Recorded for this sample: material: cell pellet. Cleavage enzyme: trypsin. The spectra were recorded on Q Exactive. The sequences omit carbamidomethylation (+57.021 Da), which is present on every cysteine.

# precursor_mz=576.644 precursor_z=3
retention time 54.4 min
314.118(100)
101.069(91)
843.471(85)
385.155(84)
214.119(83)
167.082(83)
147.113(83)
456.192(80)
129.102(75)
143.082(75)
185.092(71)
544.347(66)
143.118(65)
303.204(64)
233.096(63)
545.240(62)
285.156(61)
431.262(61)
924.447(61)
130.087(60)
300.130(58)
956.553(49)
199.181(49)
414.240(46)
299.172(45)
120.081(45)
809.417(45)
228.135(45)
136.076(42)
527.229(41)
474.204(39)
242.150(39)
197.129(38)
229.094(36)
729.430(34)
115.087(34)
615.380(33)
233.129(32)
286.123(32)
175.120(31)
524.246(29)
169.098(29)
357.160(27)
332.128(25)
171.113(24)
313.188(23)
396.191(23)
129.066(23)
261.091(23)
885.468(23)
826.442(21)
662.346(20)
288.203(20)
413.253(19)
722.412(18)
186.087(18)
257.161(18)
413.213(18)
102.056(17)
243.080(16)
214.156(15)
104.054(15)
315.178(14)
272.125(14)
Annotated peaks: y1 (147.113), y3 (303.204), y4 (431.262), y5 (544.347), y6 (615.380), y7 (729.430), y8 (843.471), y9 (956.553), b2 (261.091), b3 (332.128), b5 (474.204), b6 (545.240), y1-H2O (129.102), y1-NH3 (130.087), y4-H2O (413.253), y4-NH3 (414.240), y8-NH3 (826.442), b2-H2O (243.080), b3-H2O (314.118), b4-H2O (385.155), b5-H2O (456.192), b6-H2O (527.229), a1 (102.056), a2 (233.096), AA-CO internal (115.087), AA internal (143.082), AV-CO internal (143.118), AV internal (171.113), NA internal (186.087), AAA internal (214.119), QI-CO internal (214.156), VQ internal (228.135), NN internal (229.094), QI internal (242.150), QGV internal (285.156), AVQ internal (299.172), NNA internal (300.130), AIQ internal (313.188), INNA internal (413.213), M immonium (104.054)
Candidates, best first:
- EMAAAAVQINNAIQGVK (confidence 0.99)
Chemical formula: C73H126N22O24S; Share of listed intensity explained: 68%; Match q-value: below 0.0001; Source protein: Methyl-accepting chemotaxis protein (HMPREF9195_00082, A0AA87NUZ2); Order not shown by the fragments: E1-M2, V7-Q8, G15-V16